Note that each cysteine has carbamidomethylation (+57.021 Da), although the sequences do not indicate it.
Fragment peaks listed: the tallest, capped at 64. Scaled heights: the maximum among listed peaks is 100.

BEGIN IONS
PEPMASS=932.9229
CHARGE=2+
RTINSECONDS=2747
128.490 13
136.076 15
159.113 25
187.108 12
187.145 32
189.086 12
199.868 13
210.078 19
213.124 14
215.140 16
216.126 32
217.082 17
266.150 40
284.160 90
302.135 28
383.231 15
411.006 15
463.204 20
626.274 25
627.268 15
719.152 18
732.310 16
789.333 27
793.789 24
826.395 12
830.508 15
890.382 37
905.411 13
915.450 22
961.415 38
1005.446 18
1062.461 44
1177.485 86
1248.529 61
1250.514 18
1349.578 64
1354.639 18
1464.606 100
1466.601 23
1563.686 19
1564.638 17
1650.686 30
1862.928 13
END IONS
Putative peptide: no peptide assigned
Precursor neutral mass: 1863.831 Da

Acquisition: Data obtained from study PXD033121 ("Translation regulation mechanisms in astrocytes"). Source organism: Mus musculus. The sample was digested using trypsin. Fragment spectra were generated by HCD and measured on Q Exactive HF.